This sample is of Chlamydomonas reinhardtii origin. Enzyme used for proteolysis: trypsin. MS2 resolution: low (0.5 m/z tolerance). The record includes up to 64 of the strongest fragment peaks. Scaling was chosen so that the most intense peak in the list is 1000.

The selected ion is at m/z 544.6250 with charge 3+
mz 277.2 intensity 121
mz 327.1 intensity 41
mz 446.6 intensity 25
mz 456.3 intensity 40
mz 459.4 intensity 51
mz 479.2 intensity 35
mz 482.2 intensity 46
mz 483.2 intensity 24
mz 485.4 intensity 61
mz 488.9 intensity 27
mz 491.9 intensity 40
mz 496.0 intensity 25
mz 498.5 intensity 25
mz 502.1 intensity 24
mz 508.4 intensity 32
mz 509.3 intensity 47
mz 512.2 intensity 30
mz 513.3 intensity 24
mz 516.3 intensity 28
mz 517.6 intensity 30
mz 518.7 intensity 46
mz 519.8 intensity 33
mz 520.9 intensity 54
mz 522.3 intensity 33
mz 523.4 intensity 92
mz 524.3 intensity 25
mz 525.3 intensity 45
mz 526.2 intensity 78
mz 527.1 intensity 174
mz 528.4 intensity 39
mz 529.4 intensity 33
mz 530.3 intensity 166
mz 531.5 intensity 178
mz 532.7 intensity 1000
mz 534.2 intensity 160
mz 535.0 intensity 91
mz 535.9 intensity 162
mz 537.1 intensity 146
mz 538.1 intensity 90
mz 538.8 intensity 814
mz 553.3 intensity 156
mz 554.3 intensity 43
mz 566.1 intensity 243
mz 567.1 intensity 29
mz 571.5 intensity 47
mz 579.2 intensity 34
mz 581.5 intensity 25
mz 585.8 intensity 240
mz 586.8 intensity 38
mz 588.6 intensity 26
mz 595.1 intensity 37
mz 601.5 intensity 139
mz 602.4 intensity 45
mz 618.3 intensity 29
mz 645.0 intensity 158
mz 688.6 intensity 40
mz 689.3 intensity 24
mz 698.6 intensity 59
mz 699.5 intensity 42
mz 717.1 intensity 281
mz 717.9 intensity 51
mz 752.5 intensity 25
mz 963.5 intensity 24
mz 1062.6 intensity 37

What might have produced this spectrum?
QAGSSAGRPPAVPPPSR
Confidence: 0.99

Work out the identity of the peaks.
538.8 = precursor-H2O^3+, 717.1 = y_15^2+, 566.1 = y_11^2+, 531.5 = b_12-H2O^2+, 645.0 = y_13^2+, 553.3 = y_5, 601.5 = y_12^2+, 277.2 = y_5^2+, 554.3 = y_5 M+1, 456.3 = y_4, 688.6 = y_14^2+, 752.5 = y_16^2+

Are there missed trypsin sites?
None present.

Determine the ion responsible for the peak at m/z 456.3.
It is y_4 at m/z 456.3: the last 4 residues (PPSR), charge 1+.

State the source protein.
Peptidase C19 ubiquitin carboxyl-terminal hydrolase domain-containing protein (CHLRE_16g670850v5, A0A2K3CUI0), residues 1071 to 1087.

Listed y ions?
y4, y5, y11, y12, y13, y14, y15 and y16.